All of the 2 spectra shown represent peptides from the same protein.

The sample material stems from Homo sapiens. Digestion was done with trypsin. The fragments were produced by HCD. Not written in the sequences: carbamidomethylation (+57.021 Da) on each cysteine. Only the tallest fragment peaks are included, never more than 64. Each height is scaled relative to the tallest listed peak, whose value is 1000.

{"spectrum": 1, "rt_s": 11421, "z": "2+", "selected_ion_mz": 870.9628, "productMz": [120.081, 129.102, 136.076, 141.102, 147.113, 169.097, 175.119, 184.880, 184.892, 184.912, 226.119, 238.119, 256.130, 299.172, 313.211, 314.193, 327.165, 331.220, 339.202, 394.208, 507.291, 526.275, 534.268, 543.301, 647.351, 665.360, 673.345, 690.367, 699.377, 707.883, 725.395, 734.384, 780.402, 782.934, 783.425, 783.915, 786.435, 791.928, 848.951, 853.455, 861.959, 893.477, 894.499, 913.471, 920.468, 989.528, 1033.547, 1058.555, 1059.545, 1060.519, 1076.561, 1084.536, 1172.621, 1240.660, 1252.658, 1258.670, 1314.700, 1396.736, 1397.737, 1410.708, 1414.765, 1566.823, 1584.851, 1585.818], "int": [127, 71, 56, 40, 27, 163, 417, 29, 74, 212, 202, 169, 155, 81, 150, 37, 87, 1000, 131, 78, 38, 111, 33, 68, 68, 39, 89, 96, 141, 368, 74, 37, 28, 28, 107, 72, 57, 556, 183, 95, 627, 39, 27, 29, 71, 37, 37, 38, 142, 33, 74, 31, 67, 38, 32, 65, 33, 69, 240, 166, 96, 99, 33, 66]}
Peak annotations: y1 175.119; y2 331.220; y4 543.301; y5 690.367; y7 989.528; y8 1076.561; y11 1414.765; y11^2 707.883; y13^2 791.928; b3 256.130; b4 327.165; b7 665.360; b13 1410.708; b14 1566.823; b14^2 783.915; y2-18 313.211; y2-17 314.193; y4-17 526.275; y5-17 673.345; y6-17 786.435; y8-18 1058.555; y8-17 1059.545; y9-17 1172.621; y11-18 1396.736; y11-17 1397.737; y11-17^2 699.377; y13-18^2 782.934; y13-17^2 783.425; b3-18 238.119; b6-18 534.268; b7-18 647.351; b8-18 734.384; b9-18 920.468; b10-18 1033.547; a4 299.172; parent-18^2 861.959; internal PA-28 141.102; internal PA 169.097; internal PQ 226.119; internal PQI 339.202; internal PAPQ 394.208; internal PAPQI 507.291; internal PQISWI 725.395; imm F 120.081
Rank 1: GTPAPQISWIFPDRR
Chance of being right: 99%

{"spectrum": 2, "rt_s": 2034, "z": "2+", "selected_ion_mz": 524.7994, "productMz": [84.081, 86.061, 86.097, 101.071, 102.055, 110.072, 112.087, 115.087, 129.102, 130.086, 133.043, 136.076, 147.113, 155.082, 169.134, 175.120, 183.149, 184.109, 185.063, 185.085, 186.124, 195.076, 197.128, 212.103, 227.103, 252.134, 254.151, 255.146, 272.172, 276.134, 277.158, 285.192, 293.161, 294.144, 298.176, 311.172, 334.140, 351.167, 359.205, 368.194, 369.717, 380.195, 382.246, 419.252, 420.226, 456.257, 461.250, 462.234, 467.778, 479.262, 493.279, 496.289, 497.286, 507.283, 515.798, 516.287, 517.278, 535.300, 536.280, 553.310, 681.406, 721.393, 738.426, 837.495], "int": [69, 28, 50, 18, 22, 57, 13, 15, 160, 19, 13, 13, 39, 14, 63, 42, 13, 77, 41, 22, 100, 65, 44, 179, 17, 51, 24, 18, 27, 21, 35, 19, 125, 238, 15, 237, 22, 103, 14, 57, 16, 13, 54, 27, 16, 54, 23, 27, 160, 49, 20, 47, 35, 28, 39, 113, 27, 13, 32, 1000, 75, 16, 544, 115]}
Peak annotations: y1 175.120; y2 272.172; y3 359.205; y4 456.257; y5 553.310; y5^2 277.158; y6 681.406; y7 738.426; y7^2 369.717; y8 837.495; y8^2 419.252; y9^2 467.778; b2 212.103; b3 311.172; b4 368.194; b5 496.289; y2-17 255.146; y5-18 535.300; y5-17 536.280; y7-17 721.393; b2-17 195.076; b3-18 293.161; b3-17 294.144; b4-17 351.167; b5-17 479.262; a2 184.109; parent-18^2 515.798; parent-17^2 516.287; internal PV-28 169.134; internal GK 186.124; internal PV 197.128; internal PVG 254.151; internal VGK 285.192; internal PVGK 382.246; imm K-17 84.081; imm R-17 112.087
Rank 1: NPVGKPPSPR
Chance of being right: 99%

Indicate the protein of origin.
Matrix-remodeling-associated protein 5 (MXRA5, Q9NR99).